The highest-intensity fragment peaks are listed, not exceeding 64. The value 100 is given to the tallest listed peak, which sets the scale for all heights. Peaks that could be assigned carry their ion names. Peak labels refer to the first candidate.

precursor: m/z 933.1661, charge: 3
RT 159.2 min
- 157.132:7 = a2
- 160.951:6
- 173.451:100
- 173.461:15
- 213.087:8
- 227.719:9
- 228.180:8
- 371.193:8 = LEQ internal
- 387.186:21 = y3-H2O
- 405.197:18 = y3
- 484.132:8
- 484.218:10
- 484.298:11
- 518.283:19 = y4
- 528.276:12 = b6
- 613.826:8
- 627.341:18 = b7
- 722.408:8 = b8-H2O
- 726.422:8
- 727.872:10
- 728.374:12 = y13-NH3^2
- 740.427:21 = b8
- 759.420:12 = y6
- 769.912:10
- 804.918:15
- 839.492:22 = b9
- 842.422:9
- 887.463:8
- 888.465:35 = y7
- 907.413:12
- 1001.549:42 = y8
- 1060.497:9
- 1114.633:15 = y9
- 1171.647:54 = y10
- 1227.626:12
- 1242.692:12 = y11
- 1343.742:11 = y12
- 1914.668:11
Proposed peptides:
1. ALTGGQVIVNSDAVETAGILEQIIEEK	0.99
Modified residues: none
Elemental formula: C121H205N31O44
Calculated mass: 2796.4757 Da
Precursor error: +0.3 ppm
Intensity explained: 55%
Cleavages seen: 13 of 26
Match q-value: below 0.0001
Source protein: Carbon monoxide dehydrogenase (WMQ36_28200, A0ABV1DI39)
Residues: 132-158

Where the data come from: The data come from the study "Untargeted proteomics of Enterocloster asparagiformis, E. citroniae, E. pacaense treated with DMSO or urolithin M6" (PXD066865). Study of urolithin metabolism by gut Enterocloster species. Cultures of E. asparagiformis, E. citroniae and E. pacaense were treated with urolithin M6 or DMSO vehicle, and untargeted proteomics was used to find proteins induced by the urolithin, leading to a 10-hydroxy urolithin dehydroxylase operon (uxd). Digested with trypsin. Analysis was carried out on Orbitrap Fusion.